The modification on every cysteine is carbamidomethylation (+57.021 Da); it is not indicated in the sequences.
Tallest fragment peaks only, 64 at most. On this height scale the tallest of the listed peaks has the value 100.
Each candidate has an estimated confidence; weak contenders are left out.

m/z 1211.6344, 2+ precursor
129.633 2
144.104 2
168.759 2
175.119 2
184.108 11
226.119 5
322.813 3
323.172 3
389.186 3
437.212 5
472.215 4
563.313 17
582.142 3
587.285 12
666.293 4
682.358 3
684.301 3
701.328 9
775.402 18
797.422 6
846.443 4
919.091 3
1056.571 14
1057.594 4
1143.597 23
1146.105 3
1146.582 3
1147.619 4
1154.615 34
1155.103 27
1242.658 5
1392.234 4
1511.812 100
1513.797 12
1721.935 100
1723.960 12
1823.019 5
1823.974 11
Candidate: NPPQYTPIPATVSPLAPDTTVSR (very high)
Chemical formula: C108H172N28O35
Error: +0.1 ppm
Intensity explained: 78%
Observed mass: 2421.254 Da
Order taken from the database: P2-Q4, P7-I8, P9-T11, P14-L15, P17-D18, T19-S22
Assigned peaks: 175.119 y1, 563.313 y5, 775.402 y7, 846.443 y8, 1056.571 y10, 1143.597 y11, 1242.658 y12, 1511.812 y15, 1721.935 y17, 1823.019 y18, 1154.615 y22 2+, 437.212 b4, 701.328 b6, 1146.105 y22-NH3 2+, 684.301 b6-NH3, 184.108 a2, 226.119 internal PQ, 323.172 internal PPQ, 389.186 internal PQY, 587.285 internal PPQYT

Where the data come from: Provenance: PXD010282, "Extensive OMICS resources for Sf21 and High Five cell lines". Species in the dataset: Spodoptera frugiperda and Trichoplusia ni. Conditions of this sample: strain: High Five; material: cells; extract: tryptic peptides, high pH reversed-phase prefractionated; method: MaxQuant Andromeda peak list, HCD FTMS. The peptides come from proteins digested with trypsin. Fragments with a clear isotope pattern were recalculated as singly charged ions.